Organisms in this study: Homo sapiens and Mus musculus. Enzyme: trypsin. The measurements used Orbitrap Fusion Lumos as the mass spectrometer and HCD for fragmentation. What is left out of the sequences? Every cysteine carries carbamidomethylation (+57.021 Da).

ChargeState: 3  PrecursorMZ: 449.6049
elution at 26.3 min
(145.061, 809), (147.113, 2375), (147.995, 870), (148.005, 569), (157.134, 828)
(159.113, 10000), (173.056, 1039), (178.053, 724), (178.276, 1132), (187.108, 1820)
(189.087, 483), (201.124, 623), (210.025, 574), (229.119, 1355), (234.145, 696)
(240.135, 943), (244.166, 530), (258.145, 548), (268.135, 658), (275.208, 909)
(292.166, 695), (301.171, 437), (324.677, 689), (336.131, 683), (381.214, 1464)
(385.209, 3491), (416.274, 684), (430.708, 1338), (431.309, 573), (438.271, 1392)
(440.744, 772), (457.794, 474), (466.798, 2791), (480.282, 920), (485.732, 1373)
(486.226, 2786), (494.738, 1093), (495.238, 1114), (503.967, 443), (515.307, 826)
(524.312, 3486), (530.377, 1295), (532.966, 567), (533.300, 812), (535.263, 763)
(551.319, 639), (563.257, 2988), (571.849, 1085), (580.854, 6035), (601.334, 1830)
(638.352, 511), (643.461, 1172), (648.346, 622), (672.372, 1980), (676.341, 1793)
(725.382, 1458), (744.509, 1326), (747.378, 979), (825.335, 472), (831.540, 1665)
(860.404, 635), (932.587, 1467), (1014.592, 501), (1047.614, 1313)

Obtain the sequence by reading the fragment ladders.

The precursor sits at m/z 449.6049 with charge 3+, so the neutral mass is 1345.793 Da.

y series from the C-terminal end, starting value H2O + H+ (19.018):
y1 147.113: +128.095 = K
y2 275.208: +128.095 = K
y3 431.309: +156.101 = R
y4 530.377: +99.068 = V
y5 643.461: +113.084 = L/I
y6 744.509: +101.048 = T
y7 831.540: +87.031 = S
y8 932.587: +101.047 = T
y9 1047.614: +115.027 = D
Gap between the last y ion and the whole peptide (MH+): 299.19 = a gap of unknown composition

That gives <299.19>DTSTLVRKK; these steps do not settle the rest. Any L could be I.

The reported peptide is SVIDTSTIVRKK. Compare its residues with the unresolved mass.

Gap 299.19 -> SVI (299.185)
The whole peptide comes to 1345.793 Da, against 1345.793 measured.

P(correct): 99%
Peak identities: 147.11 is y_1, 275.21 is y_2, 431.31 is y_3, 530.38 is y_4, 643.46 is y_5, 744.51 is y_6, 831.54 is y_7, 416.27 is y_7²⁺, 932.59 is y_8, 466.80 is y_8²⁺, 1047.61 is y_9, 524.31 is y_9²⁺, 580.85 is y_10²⁺, 187.11 is b_2, 457.79 is y_8-H2O²⁺, 515.31 is y_9-H2O²⁺, 571.85 is y_10-H2O²⁺, 159.11 is a_2, 189.09 is int. TS, 201.12 is int. ID-CO, 229.12 is int. ID